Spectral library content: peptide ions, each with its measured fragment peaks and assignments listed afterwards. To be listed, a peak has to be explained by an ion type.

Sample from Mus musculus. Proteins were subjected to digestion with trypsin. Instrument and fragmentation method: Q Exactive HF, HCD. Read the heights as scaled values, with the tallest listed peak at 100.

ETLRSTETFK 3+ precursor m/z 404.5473
102.055	37	a(1)
112.087	23	R-NH3 immonium
120.081	76	F immonium
129.102	72	y(1)-H2O
130.086	66	y(1)-NH3
147.113	100	y(1)
213.087	21	b(2)-H2O
231.097	8	b(2)
241.639	17	b(4)-H2O²⁺
294.181	37	y(2)
395.229	40	y(3)
425.724	16	y(7)-H2O²⁺
434.730	45	y(7)²⁺
482.271	78	b(4)-H2O
491.273	24	y(8)²⁺
506.259	23	y(4)-H2O
524.270	31	y(4)
569.309	17	b(5)-H2O
670.350	19	b(6)-H2O
688.363	9	b(6)
Conf.: high, 99%

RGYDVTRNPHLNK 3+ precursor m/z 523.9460
110.072	18	H immonium
129.102	46	y(1)-H2O
130.086	14	y(1)-NH3
147.113	24	y(1)
235.117	3	internal PH
243.145	4	y(2)-H2O
244.131	10	y(2)-NH3
261.156	38	y(2)
374.241	7	y(3)
424.725	6	b(7)²⁺
481.744	22	b(8)²⁺
492.219	35	b(4)
517.947	7	parent-H2O³⁺
518.274	26	parent-NH3³⁺
521.762	5	b(9)-NH3²⁺
530.269	13	b(9)²⁺
531.295	3	y(9)-NH3²⁺
539.808	12	y(9)²⁺
590.288	10	b(10)-NH3²⁺
598.799	100	b(10)²⁺
608.343	3	y(5)
646.823	3	b(11)-NH3²⁺
655.341	23	b(11)²⁺
698.362	4	y(12)-H2O²⁺
698.867	4	y(12)-H2O²⁺ isotope
703.853	3	b(12)-NH3²⁺
707.357	4	y(12)²⁺
712.366	20	b(12)²⁺
Conf.: high, 99%

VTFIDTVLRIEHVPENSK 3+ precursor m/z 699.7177
102.055	16	E immonium
110.072	47	H immonium
120.081	100	F immonium
129.102	49	y(1)-H2O
130.086	21	y(1)-NH3
147.113	45	y(1)
169.133	10	internal VP-CO
173.129	63	a(2)
183.113	20	b(2)-H2O
197.129	8	internal VP
201.123	55	b(2)
221.128	16	internal TF-CO
229.118	20	internal ID
233.165	24	internal FI-CO
234.143	8	y(2)
249.124	23	internal TF
261.158	11	internal FI
330.181	29	b(3)-H2O
348.188	18	b(3)
556.272	9	y(5)-H2O
571.338	14	b(10)-NH3²⁺
574.282	91	y(5)
761.420	16	y(13)²⁺
810.413	16	y(7)
818.934	63	y(14)²⁺
875.480	39	b(15)²⁺
940.500	12	y(16)-NH3²⁺
949.013	48	y(16)²⁺
999.534	16	y(17)²⁺
1000.032	22	y(17)²⁺ isotope
Conf.: high, 99%

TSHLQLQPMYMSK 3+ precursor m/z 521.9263
101.071	48	Q immonium
104.053	22	M immonium
110.071	57	H immonium
129.102	79	y(1)-H2O
130.086	55	y(1)-NH3
136.076	35	Y immonium
147.113	100	y(1)
234.144	43	y(2)
326.145	24	b(3)
365.184	25	y(3)
378.673	30	y(6)²⁺
439.226	20	b(4)
528.247	33	y(4)
567.287	73	b(5)
680.377	23	b(6)
756.338	81	y(6)
Conf.: high, 99%

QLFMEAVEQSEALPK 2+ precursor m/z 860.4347
101.071	10	a(1)
102.056	9	E immonium
104.053	9	M immonium
120.081	53	F immonium
129.102	27	y(1)-H2O
130.086	12	y(1)-NH3
147.113	30	y(1)
189.087	17	internal SE-CO
214.155	72	a(2)
217.082	11	internal SE
224.139	18	b(2)-H2O
225.123	10	b(2)-NH3
226.155	14	y(2)-H2O
242.150	60	b(2)
244.165	100	y(2)
261.090	19	internal ME
279.116	9	internal FM
332.125	12	internal MEA
357.250	17	y(3)
371.206	13	b(3)-H2O
372.192	39	b(3)-NH3
389.218	44	b(3)
408.159	11	internal FME
428.287	14	y(4)
503.233	17	b(4)-NH3
631.293	11	b(5)-H2O
632.271	17	b(5)-NH3
703.313	13	b(6)-NH3
772.417	16	y(7)
802.383	8	b(7)-NH3
851.423	29	parent-H2O²⁺
901.460	39	y(8)
1000.532	30	y(9)
1071.566	40	y(10)
1200.608	36	y(11)
1331.650	21	y(12)
1478.726	28	y(13)
Conf.: high, 99%